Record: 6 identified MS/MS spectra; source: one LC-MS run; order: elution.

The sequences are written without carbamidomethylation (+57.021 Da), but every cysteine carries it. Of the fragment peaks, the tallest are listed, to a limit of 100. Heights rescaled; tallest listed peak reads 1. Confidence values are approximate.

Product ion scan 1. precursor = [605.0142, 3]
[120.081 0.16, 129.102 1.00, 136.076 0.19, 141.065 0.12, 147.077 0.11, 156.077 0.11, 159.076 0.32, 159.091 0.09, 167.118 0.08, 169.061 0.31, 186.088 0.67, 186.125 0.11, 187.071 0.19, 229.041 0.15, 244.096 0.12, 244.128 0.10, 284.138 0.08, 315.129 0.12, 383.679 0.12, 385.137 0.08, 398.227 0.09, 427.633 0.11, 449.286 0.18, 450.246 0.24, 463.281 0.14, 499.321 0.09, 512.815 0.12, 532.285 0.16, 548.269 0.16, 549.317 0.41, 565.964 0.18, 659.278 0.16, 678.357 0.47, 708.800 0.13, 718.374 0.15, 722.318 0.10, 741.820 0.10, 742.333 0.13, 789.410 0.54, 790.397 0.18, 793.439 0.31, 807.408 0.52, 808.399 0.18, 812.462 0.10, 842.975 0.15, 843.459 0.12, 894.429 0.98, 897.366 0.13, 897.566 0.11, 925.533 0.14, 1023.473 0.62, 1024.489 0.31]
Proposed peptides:
- KVVARSGNIVAGIANESK | 90%
PTMs: none
Error: -0.5 ppm
Backbone bonds with an ion: 7 of 17
Order taken from the database: V3-N8, G12-I13, A14-K18
What each peak is:
y5 548.269
y7 718.374
y8 789.410
y16^2+ 793.439
y17^2+ 842.975
b8 812.462
b9^2+ 463.281
b10^2+ 512.815
y1-18 129.102
b8-17^2+ 398.227

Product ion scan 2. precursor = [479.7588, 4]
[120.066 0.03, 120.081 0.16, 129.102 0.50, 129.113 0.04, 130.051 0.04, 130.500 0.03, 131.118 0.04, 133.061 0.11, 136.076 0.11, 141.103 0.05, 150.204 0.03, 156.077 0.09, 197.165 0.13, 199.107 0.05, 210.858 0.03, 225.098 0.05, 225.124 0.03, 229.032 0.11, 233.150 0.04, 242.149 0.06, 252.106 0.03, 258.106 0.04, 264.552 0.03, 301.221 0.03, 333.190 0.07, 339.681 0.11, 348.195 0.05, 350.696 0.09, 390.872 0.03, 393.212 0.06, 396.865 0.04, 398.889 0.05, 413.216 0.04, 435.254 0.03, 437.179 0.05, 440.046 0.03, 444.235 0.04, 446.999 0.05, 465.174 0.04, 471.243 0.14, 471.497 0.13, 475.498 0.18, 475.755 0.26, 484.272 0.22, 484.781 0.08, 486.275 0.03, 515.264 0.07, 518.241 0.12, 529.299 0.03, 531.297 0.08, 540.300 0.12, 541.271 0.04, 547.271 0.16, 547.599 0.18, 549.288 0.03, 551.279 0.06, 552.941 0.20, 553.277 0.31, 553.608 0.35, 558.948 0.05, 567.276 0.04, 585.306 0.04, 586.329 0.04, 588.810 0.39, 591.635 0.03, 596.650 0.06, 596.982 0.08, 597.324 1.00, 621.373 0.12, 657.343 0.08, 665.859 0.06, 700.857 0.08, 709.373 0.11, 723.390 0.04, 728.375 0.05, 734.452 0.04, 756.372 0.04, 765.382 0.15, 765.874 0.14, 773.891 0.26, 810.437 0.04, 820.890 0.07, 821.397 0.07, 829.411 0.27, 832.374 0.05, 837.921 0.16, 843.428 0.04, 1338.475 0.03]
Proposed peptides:
- KIQESHPELRRVYFN | 99%
PTMs: none
Error: -0.2 ppm
Backbone bonds with an ion: 8 of 14
Order taken from the database: P7-E8, L9-F14
What each peak is:
y1 133.061
y7^2+ 484.272
y9^2+ 597.324
y10^2+ 665.859
y10^3+ 444.235
y11^2+ 709.373
y12^2+ 773.891
y13^2+ 837.921
y13^3+ 558.948
y14^3+ 596.650
b5 586.329
b6 723.390
y7-17^2+ 475.755
y9-17^2+ 588.810
y10-17^2+ 657.343
y11-17^2+ 700.857
y12-17^2+ 765.382
y13-17^2+ 829.411
b13-17^2+ 810.437
precursor-17^4+ 475.498
internal-SH 225.098
internal-IQ 242.149
internal-QE 258.106
Imm-F 120.081
Imm-R 129.113
Imm-Y 136.076
y14^3+ isotope 596.982

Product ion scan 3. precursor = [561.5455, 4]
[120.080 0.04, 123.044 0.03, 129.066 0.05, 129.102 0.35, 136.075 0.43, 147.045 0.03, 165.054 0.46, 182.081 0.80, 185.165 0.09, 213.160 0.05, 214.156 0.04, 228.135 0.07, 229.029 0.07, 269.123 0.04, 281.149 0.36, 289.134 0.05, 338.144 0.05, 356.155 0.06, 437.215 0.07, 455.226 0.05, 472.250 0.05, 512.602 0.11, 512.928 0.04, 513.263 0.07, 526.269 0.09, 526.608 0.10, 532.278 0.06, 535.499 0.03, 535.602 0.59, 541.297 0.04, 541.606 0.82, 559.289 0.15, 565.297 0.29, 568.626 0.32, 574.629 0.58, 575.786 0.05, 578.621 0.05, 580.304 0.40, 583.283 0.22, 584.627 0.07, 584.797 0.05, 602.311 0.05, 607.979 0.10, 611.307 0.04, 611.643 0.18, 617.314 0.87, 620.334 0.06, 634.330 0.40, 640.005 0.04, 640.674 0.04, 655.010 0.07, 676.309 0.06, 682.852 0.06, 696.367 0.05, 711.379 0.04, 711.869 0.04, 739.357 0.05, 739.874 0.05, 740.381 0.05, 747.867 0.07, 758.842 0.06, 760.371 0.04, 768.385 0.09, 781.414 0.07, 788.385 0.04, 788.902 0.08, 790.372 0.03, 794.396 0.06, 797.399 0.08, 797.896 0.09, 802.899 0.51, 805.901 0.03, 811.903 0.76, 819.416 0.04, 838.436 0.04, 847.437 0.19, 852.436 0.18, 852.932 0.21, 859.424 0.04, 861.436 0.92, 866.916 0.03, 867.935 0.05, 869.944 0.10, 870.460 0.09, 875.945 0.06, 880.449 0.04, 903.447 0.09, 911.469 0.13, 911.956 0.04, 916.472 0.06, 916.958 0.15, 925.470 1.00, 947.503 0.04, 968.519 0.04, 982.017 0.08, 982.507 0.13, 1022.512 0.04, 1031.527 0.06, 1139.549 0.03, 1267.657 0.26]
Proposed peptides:
- KCGSKDNIKHVPGGGSVQIVY | 99%
PTMs: only the fixed ones
Error: +0.0 ppm
Backbone bonds with an ion: 15 of 20
Order taken from the database: K1-C2, G3-D6, N7-I8
What each peak is:
y1 182.081
y2 281.149
b2 289.134
b6 676.309
b8 903.447
b9 1031.527
b10^2+ 584.797
b11 1267.657
b11^2+ 634.330
b12^2+ 682.852
b13^2+ 711.379
b14^2+ 739.874
b15^2+ 768.385
b15^3+ 512.602
b16^2+ 811.903
b16^3+ 541.606
b17^2+ 861.436
b17^3+ 574.629
b18^2+ 925.470
b18^3+ 617.314
b19^2+ 982.017
b19^3+ 655.010
b10-18^2+ 575.786
b16-18^2+ 802.899
b17-18^2+ 852.436
b17-17^2+ 852.932
b18-18^2+ 916.472
b18-17^2+ 916.958
internal-IV-28 185.165
internal-IV 213.160
internal-NI 228.135
internal-PGGG 269.123
internal-PGGGS 356.155
internal-PGGGSV 455.226
Imm-Y 136.075
b14^2+ isotope 740.381

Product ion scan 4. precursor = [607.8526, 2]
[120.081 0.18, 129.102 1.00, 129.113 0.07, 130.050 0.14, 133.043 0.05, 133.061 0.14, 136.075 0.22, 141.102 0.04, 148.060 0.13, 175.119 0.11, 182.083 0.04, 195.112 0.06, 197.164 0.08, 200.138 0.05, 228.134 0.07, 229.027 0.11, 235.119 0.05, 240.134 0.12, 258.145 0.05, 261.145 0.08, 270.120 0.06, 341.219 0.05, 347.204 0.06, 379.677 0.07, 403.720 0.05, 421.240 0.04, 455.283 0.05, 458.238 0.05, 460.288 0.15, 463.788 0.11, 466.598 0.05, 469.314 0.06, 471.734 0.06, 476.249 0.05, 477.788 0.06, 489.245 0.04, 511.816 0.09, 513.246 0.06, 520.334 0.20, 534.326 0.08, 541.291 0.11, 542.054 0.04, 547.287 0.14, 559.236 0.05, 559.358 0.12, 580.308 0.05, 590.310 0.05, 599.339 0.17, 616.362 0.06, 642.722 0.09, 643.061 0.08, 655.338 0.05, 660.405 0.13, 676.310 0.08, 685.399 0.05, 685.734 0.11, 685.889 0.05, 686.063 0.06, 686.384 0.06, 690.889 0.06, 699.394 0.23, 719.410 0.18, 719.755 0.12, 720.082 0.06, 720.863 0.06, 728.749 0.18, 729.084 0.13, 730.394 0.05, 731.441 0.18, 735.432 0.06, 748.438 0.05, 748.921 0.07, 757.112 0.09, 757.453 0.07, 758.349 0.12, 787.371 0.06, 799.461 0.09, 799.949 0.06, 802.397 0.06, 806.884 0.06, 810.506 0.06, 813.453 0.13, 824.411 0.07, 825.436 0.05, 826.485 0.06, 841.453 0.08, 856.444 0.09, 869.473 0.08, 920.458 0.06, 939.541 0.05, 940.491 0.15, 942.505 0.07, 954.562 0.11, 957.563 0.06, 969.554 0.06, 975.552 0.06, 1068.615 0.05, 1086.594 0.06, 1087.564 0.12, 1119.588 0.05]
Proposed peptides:
- KELEVKNLLE | 90%
PTMs: none
Error: -1.0 ppm
Backbone bonds with an ion: 6 of 9
Order taken from the database: L3-V5, K6-N7
What each peak is:
y1 148.060
y2 261.145
y5 616.362
y8 957.563
y9 1086.594
b2 258.145
b5 599.339
b7^2+ 421.240
b8 954.562
b8^2+ 477.788
b9^2+ 534.326
y1-18 130.050
y8-18 939.541
b2-18 240.134

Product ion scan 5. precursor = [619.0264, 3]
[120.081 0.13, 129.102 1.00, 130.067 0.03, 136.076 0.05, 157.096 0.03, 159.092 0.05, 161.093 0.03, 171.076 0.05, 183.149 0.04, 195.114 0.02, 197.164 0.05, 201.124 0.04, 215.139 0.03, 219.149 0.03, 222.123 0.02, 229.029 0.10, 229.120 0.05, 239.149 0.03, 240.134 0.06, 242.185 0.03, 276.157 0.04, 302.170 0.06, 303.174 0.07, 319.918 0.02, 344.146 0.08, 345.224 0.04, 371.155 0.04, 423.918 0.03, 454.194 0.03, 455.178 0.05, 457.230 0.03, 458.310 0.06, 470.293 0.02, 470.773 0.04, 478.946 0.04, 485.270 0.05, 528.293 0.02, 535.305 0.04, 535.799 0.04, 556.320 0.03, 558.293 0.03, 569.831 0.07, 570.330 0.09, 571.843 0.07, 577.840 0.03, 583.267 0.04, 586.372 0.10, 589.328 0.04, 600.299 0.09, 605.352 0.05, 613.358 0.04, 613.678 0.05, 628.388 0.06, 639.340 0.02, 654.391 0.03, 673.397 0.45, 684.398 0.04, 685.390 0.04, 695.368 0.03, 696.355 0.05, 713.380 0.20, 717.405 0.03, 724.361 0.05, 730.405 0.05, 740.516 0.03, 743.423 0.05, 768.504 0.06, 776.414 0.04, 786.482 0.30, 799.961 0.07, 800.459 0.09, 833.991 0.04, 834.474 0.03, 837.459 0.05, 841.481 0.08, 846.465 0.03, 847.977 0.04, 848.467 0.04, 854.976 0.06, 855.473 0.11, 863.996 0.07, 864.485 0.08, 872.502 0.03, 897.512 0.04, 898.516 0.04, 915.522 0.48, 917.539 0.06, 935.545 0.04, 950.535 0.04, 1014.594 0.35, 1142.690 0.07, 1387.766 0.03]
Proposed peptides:
- KQLDDLKVELSQLRVA | 99%
PTMs: none
Error: -0.0 ppm
Backbone bonds with an ion: 14 of 15
Order taken from the database: V15-A16
What each peak is:
y3 345.224
y4 458.310
y5 586.372
y6 673.397
y7 786.482
y8 915.522
y9 1014.594
y10 1142.690
y10^2+ 571.843
y11^2+ 628.388
y13^2+ 743.423
y14^2+ 799.961
y15^2+ 863.996
b4 485.270
b5 600.299
b6 713.380
b7 841.481
b8^2+ 470.773
b9^2+ 535.305
b14^2+ 833.991
y8-18 897.512
y8-17 898.516
y15-18^2+ 854.976
y15-17^2+ 855.473
b2-18 239.149
b2-17 240.134
b2-18^2+ 120.081
b5-17 583.267
b6-18 695.368
b6-17 696.355
a6 685.390
precursor-17^3+ 613.358
internal-LS 201.124
internal-LD 229.120
internal-LK 242.185
internal-LDD 344.146
internal-LDDL 457.230
y14^2+ isotope 800.459

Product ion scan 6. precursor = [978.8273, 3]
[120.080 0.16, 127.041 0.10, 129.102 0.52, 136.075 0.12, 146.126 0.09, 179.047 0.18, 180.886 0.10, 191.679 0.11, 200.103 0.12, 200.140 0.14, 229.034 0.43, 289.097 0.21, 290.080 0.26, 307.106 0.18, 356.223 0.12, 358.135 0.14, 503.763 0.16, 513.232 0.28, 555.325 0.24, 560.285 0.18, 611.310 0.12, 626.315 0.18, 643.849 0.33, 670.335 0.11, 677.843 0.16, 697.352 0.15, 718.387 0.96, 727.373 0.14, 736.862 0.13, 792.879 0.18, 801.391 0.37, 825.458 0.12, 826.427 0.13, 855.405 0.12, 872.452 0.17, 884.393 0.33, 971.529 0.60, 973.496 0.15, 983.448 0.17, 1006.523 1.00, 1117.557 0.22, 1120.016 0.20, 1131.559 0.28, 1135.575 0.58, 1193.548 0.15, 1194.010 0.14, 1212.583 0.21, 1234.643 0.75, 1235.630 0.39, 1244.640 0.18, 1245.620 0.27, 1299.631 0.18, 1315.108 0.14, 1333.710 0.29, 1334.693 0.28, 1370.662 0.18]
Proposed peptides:
- KVQAQYPGVCINNEVVEPSAEQIAKY | 90%
PTMs: only the fixed ones
Error: +0.3 ppm
Backbone bonds with an ion: 12 of 25
Order taken from the database: K1-Q3, A4-Q5, P7-G8, P18-Y26
What each peak is:
y9 1006.523
y9^2+ 503.763
y10 1135.575
y11 1234.643
y12 1333.710
b3 356.223
b5 555.325
b6 718.387
b8 872.452
b9 971.529
b10 1131.559
b11 1244.640
b13^2+ 736.862
b14^2+ 801.391
y10-18 1117.557
y22-18^2+ 1245.620
b14-17^2+ 792.879
b22-17^2+ 1212.583
internal-QA 200.103
internal-AK 200.140
internal-NNE 358.135
internal-PSAEQ 513.232
internal-PSAEQI 626.315
Imm-Y 136.075

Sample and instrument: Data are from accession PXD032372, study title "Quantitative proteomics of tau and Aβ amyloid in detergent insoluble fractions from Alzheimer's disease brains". The sample analysed here came from Homo sapiens. Cleavage enzyme: Lys-N. Measured on Orbitrap Eclipse (HCD).